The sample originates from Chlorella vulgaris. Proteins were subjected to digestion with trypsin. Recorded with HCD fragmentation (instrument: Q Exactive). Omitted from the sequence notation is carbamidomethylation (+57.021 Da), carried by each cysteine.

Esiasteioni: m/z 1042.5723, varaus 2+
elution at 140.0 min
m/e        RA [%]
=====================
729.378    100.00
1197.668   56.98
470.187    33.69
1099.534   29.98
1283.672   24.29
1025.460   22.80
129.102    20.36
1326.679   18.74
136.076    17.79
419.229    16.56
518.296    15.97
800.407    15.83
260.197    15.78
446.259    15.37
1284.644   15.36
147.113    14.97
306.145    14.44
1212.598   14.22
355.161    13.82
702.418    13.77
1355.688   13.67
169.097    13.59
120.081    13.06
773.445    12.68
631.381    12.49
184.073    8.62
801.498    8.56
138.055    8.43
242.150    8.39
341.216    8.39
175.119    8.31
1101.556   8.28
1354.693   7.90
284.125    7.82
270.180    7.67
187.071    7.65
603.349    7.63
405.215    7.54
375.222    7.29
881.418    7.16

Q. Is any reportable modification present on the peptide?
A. No, nothing to report.

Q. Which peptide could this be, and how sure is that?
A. {"VVAAYLLAALGGNAAPGEADIK": "99%"}

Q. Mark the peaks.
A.
mz,ion
147.113,y1
260.197,y2
375.222,y3
446.259,y4
729.378,y7
800.407,y8
1099.534,y12
1212.598,y13
1283.672,y14
1354.693,y15
270.180,b3
341.216,b4
801.498,b8
129.102,y1-H2O
169.097,internal AP
187.071,internal GE
242.150,internal VAA
284.125,internal PGE
306.145,internal AAY
355.161,internal APGE
405.215,internal VAAY
419.229,internal AAYL
470.187,internal PGEAD
136.076,immonium Y

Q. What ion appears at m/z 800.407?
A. You are looking at y8 at m/z 800.407, which corresponds to the last 8 residues (APGEADIK), charge 1+.

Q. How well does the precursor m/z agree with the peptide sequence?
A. We calculate m/z 1042.5730, so the error is -0.6 ppm.